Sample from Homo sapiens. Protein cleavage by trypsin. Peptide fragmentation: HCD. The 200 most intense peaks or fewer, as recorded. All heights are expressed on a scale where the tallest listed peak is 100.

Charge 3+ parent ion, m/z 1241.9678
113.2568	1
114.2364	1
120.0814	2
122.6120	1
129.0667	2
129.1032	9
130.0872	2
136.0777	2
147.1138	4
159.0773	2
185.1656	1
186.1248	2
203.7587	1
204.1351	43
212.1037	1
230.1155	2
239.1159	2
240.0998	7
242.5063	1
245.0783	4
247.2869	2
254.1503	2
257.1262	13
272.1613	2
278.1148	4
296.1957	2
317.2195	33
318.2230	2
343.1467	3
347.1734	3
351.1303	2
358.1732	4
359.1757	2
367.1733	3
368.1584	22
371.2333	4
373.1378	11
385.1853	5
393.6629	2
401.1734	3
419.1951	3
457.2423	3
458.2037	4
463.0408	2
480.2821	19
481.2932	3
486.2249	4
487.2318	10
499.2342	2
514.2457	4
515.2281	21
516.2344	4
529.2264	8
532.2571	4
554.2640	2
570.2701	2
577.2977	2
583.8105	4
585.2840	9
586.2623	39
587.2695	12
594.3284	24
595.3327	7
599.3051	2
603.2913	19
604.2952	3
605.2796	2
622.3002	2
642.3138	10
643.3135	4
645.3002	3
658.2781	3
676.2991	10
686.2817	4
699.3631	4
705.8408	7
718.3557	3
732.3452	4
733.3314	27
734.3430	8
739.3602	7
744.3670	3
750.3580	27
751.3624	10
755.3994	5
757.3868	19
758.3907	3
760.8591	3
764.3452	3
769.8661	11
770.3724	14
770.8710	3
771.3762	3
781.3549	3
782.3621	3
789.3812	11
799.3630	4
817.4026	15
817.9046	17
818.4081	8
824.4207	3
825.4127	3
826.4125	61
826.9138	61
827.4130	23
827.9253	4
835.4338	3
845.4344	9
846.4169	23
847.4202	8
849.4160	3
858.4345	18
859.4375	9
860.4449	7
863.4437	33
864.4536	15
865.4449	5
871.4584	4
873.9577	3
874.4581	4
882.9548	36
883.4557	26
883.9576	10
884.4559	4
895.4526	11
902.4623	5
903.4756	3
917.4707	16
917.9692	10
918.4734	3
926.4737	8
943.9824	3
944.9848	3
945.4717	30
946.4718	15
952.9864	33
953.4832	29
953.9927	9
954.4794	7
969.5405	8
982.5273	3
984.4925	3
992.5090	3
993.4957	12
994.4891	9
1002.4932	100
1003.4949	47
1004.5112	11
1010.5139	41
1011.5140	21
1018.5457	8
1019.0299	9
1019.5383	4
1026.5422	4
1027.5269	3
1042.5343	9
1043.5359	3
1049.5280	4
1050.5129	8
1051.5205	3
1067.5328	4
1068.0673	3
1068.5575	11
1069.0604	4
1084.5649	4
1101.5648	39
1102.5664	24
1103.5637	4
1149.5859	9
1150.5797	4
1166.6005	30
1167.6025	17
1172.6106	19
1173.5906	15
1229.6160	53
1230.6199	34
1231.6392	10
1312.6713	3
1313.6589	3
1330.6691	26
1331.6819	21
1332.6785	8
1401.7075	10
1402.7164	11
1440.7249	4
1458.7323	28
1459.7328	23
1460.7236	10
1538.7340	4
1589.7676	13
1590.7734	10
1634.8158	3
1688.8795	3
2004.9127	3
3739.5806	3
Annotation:
147.1138 → y1
204.1351 → y2
317.2195 → y3
480.2821 → y4
594.3284 → y5
757.3868 → y6
858.4345 → y7
945.4717 → y8
1002.4932 → y9
1101.5648 → y10
1172.6106 → y11
1229.6160 → y12
1330.6691 → y13
1401.7075 → y14
1458.7323 → y15
1589.7676 → y16
257.1262 → b2
385.1853 → b3
532.2571 → b4
603.2913 → b5
750.3580 → b6
863.4437 → b7
1010.5139 → b8
1067.5328 → b9
1166.6005 → b10
1538.7340 → b13
129.1032 → y1-H2O
130.0872 → y1-NH3
186.1248 → y2-H2O
577.2977 → y5-NH3
984.4925 → y9-H2O
1312.6713 → y13-H2O
1313.6589 → y13-NH3
1440.7249 → y15-H2O
1084.5649 → y22-H2O²⁺
239.1159 → b2-H2O
240.0998 → b2-NH3
367.1733 → b3-H2O
368.1584 → b3-NH3
514.2457 → b4-H2O
515.2281 → b4-NH3
585.2840 → b5-H2O
586.2623 → b5-NH3
732.3452 → b6-H2O
733.3314 → b6-NH3
845.4344 → b7-H2O
846.4169 → b7-NH3
992.5090 → b8-H2O
993.4957 → b8-NH3
1049.5280 → b9-H2O
1050.5129 → b9-NH3
1149.5859 → b10-NH3
129.0667 → int(GA)
159.0773 → int(SA)
212.1037 → int(GAT-H2O)
230.1155 → int(GAT)
245.0783 → int(DE)
254.1503 → int(LSA-H2O)
272.1613 → int(LSA)
278.1148 → int(YN)
347.1734 → int(QFA)
359.1757 → int(VMGA)
371.2333 → int(SALV)
373.1378 → int(DEQ)
419.1951 → int(FGVD)
486.2249 → int(DEQL)
554.2640 → int(YNYL)
120.0814 → immonium F
136.0777 → immonium Y
318.2230 → y3 iso1
516.2344 → b4-NH3 iso1
587.2695 → b5-NH3 iso1
595.3327 → y5 iso1
604.2952 → b5 iso1
751.3624 → b6 iso1
758.3907 → y6 iso1
847.4202 → b7-NH3 iso1
859.4375 → y7 iso1
860.4449 → y7 iso2
864.4536 → b7 iso1
946.4718 → y8 iso1
1003.4949 → y9 iso1
1011.5140 → b8 iso1
1051.5205 → b9-NH3 iso1
1102.5664 → y10 iso1
1103.5637 → y10 iso2
1150.5797 → b10-NH3 iso1
1167.6025 → b10 iso1
1230.6199 → y12 iso1
1331.6819 → y13 iso1
1332.6785 → y13 iso2
1402.7164 → y14 iso1
1459.7328 → y15 iso1
1460.7236 → y15 iso2
1590.7734 → y16 iso1
Candidate: QQQFAFLFGVDEQLLSALVMGATGAVGSTYNYLGK (confidence 99%)
PTMs: none
Calculated monoisotopic mass: 3722.8654 Da
Matched intensity: 63%
Source protein: N-acetylneuraminate lyase (NPL, Q9BXD5)
Order taken from the database: D11-Q13, L14-V19